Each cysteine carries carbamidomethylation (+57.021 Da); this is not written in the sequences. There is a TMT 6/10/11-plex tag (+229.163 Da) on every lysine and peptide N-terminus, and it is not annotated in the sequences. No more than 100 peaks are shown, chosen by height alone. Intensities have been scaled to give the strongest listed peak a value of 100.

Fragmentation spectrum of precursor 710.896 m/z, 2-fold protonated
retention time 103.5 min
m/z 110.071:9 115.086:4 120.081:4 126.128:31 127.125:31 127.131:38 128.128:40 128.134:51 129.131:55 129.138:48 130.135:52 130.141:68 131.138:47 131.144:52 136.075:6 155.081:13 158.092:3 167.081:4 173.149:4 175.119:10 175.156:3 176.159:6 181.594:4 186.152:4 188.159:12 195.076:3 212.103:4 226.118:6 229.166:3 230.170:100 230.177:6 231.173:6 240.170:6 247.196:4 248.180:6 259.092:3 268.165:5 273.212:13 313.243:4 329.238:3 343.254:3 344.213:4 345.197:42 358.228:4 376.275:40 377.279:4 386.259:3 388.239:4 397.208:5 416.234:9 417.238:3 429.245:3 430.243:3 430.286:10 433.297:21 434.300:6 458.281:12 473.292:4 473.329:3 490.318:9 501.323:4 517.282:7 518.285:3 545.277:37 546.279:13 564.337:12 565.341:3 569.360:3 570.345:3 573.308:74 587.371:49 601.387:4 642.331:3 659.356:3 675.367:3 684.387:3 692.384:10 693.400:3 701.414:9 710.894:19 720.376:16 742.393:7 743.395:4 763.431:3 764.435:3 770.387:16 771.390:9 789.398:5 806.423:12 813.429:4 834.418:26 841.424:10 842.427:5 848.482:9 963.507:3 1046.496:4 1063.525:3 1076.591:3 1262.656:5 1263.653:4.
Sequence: DLDFNPNK
Certainty: 0.99
Alternatives: none
Formula: C58[13C]8H103N13[15N]2O19
Calculated mass: 1419.7764 Da
Explained intensity: 72%
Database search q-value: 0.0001
Residues whose order the peaks leave open: none
Marked peaks:
immonium F 120.081
reporter 126.128
reporter 127.125
reporter 127.131
reporter 128.128
reporter 128.134
reporter 129.131
reporter 129.138
reporter 130.135
reporter 130.141
reporter 131.138
reporter 131.144
NP internal 212.103
whole tag 230.170
whole tag isotope 231.173
b1 345.197
y1 376.275
y1 isotope 377.279
y5-NH3++ 416.234
a2 430.286
b2 458.281
y2-NH3 473.292
y2 490.318
y3-H2O 569.360
y3-NH3 570.345
b3 573.308
y3 587.371
y4-NH3 684.387
a4 692.384
y4 701.414
prec++ 710.894
b4 720.376
a5 806.423
b5 834.418
y5 848.482
y6 963.507
y7 1076.591

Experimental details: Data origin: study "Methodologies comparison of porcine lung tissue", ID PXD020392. Origin (species): Sus scrofa domesticus. Lung proteins extracted by boiling in SDS/NP-40 lysis buffer, BCA and in-gel quantitation, TMT 11-plex labelling, peptide fractionation, Orbitrap LC-MS with MS2, SPS-MS3 or RTS-MS3 acquisition. The sample: material: lung tissue; tmt mix: control and hydrogen sulfide inhalation lung samples; fraction: fraction 4. Protein digestion was performed with trypsin. Recorded with HCD fragmentation (instrument: Orbitrap Fusion Lumos).